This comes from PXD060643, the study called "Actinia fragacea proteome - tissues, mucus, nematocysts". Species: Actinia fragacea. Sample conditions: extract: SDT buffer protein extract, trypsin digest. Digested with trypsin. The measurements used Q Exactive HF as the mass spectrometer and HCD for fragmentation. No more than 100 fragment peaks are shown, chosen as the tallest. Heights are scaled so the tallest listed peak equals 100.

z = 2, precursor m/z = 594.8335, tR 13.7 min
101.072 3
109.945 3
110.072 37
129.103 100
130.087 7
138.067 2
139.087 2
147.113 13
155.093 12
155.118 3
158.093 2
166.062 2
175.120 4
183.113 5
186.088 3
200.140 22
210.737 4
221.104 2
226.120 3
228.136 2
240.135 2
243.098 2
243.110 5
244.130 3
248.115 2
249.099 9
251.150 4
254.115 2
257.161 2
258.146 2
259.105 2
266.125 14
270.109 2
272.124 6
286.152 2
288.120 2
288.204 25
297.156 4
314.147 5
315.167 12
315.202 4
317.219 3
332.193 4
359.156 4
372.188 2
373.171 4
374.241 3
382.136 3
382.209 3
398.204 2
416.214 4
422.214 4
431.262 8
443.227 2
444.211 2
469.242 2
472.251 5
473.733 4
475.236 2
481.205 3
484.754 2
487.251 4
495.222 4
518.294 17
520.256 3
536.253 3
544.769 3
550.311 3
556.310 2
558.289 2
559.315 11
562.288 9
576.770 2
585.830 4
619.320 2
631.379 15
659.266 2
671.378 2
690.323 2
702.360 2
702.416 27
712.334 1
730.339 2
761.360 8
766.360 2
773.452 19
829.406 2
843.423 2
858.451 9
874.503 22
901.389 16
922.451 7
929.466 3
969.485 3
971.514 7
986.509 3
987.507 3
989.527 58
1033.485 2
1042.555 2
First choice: AKDTAALSGGGIK
ID confidence: very strong
Calculated monoisotopic mass: 1187.6510 Da
Mass error: +1.2 ppm
Matched intensity: 58%
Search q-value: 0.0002
Source protein: Sorting nexin-2 (LOC116297462, A0A6P8IA27)
Neutral mass: 1187.652 Da
Fragment assignments: 129.10: y1-H2O | 989.53: y11 | 702.42: y8 | 874.50: y10 | 200.14: b2 | 773.45: y9 | 518.29: y6 | 631.38: y7 | 147.11: y1 | 315.17: b3 | 559.32: y12++ | 431.26: y5 | 130.09: y1-NH3 | 971.51: y11-H2O | 183.11: b2-NH3 | 416.21: b4 | 585.83: p-H2O++ | 297.16: b3-H2O | 487.25: b5 | 359.16: internal-DTAA | 317.22: y3 | 244.13: internal-KD | 374.24: y4 | 929.47: b11 | 550.31: y12-H2O++ | 240.14: internal-LSG-H2O | 270.11: internal-DTA-H2O | 398.20: b4-H2O | 228.14: internal-GGI | 288.12: internal-DTA | 259.11: internal-SGGG | 258.15: internal-LSG | 469.24: b5-H2O | 558.29: b6 | 671.38: b7 | 1042.56: b12